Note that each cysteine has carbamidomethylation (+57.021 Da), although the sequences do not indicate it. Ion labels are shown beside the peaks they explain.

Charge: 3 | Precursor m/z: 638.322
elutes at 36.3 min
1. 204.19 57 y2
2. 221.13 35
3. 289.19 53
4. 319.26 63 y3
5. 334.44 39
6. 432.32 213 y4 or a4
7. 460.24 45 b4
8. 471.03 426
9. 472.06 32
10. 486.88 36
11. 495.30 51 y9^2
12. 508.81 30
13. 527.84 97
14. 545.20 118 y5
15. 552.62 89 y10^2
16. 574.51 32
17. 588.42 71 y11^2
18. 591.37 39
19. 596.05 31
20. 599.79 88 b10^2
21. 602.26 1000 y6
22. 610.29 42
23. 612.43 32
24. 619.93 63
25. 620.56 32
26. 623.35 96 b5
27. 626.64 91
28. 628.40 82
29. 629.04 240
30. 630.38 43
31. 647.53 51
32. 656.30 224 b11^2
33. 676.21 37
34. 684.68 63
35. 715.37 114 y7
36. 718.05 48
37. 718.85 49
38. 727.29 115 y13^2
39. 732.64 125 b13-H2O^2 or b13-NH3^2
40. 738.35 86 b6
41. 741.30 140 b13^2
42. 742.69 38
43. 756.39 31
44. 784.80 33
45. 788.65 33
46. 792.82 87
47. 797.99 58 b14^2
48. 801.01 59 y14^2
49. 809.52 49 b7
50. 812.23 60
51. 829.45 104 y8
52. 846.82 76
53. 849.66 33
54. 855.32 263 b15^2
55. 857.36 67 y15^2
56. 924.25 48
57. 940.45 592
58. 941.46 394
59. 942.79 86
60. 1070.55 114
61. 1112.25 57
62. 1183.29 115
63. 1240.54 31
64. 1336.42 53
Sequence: AKLFYDADCNLGLLDGK (very strong)
PTMs: only the fixed ones | Explained intensity: 48% | Cleavages seen: 14 of 16 | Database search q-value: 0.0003 | Protein: Ketol-acid reductoisomerase (NADP(+)) (ilvC, A0A1F2PJ06) | Location: 2-18 | Protein's organism: Acetobacterium wieringae | Measured neutral mass: 1911.944 Da | Order not shown by the fragments: A1-K2, G16-K17

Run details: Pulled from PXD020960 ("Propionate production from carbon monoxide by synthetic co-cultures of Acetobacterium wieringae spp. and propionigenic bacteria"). The study covers Acetobacterium wieringae and Anaerotignum neopropionicum DSM 3847. Sample details: strain: Acetobacterium wieringae strain JM + Anaerotignum neopropionicum DSM 3847; material: cell pellet; treatment: carbon monoxide with 20 mM acetate; medium: basal medium with 1 mM formate, 0.1 g/L yeast extract, 20 mM acetate, CO/N2/CO2 (50:30:20) headspace; time: day 4; extract: SDS lysate, in-gel trypsin digest; fraction: gel slice 1. Proteins were subjected to digestion with trypsin. Which instrument and fragmentation? LTQ Orbitrap and CID. Fragment masses are of low resolution, good to about 0.5 m/z.